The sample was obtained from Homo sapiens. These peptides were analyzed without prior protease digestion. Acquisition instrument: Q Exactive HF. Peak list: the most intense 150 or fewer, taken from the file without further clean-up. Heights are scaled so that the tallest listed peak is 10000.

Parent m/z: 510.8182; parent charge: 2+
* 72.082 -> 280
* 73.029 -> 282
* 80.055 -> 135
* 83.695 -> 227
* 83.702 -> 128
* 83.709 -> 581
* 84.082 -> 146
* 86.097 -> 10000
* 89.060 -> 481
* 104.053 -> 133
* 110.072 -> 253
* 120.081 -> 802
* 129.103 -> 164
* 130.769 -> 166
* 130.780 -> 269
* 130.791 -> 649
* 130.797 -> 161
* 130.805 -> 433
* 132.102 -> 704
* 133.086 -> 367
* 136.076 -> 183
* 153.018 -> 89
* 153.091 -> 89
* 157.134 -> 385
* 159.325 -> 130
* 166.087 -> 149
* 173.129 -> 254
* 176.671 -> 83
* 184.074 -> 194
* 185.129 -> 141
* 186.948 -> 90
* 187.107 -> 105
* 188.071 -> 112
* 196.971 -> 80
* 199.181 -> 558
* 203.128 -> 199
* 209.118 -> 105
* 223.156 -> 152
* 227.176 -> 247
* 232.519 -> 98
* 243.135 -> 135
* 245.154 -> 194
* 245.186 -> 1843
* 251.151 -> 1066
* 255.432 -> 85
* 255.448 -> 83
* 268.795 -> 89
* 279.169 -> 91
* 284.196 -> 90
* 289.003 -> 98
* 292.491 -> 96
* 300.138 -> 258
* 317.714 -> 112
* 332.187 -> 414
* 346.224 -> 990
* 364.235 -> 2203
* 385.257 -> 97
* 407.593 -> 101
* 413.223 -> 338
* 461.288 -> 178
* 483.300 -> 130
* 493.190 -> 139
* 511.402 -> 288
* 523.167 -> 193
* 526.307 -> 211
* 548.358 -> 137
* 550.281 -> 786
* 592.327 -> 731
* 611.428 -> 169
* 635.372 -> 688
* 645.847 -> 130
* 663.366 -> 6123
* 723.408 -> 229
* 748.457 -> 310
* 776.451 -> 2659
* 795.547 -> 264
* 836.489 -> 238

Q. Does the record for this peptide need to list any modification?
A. No.

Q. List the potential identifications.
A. HLIPMAILL
Certainty: 99%
Close rivals: none close

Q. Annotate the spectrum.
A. 132.10 is y1; 245.19 is y2; 251.15 is b2; 364.24 is b3; 461.29 is b4; 592.33 is b5; 663.37 is b6; 332.19 is b6^2; 776.45 is b7; 227.18 is y2-H2O; 346.22 is b3-H2O; 223.16 is a2; 635.37 is a6; 748.46 is a7; 157.13 is int AI-CO; 185.13 is int AI; 300.14 is int PMA; 413.22 is int IPMA; 526.31 is int PMAIL; 86.10 is imm. L/I; 104.05 is imm. M; 110.07 is imm. H